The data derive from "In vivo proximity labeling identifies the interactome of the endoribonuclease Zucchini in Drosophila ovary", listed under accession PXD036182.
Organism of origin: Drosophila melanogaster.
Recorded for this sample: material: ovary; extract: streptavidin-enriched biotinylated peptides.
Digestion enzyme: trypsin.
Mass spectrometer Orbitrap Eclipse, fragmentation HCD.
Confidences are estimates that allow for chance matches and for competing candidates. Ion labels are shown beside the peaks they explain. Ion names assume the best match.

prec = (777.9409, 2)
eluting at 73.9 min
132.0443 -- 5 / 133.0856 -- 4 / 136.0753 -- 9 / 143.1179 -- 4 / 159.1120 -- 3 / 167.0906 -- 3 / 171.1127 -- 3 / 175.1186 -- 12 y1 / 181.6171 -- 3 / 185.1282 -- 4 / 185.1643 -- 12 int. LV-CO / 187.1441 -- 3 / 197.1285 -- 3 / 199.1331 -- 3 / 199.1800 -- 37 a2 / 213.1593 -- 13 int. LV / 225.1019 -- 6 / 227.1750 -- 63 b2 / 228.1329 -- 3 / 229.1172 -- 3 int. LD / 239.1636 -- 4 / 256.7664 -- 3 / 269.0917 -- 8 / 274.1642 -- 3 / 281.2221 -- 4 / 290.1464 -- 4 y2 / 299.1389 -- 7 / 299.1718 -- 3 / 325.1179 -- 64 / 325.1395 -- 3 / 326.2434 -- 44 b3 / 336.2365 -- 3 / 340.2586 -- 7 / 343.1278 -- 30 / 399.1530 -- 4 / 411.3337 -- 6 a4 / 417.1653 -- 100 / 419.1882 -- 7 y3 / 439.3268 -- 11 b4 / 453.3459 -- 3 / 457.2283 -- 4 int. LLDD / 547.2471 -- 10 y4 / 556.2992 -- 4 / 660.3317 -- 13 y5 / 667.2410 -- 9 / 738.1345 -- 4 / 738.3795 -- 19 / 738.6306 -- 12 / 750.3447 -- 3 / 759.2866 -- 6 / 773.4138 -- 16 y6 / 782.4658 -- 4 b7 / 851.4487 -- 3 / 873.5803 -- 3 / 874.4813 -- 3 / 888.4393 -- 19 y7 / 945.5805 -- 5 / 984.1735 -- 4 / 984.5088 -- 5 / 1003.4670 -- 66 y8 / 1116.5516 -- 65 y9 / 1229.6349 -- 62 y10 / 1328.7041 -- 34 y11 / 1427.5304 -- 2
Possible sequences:
#1 ILVLLDDLLQEDR (0.99)
Explained intensity: 57%
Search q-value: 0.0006
Source protein: V-type proton ATPase subunit H (VhaSFD, Q9V3J1)
Residues: 90-102
Taxon: Drosophila melanogaster
Precursor neutral mass: 1553.867 Da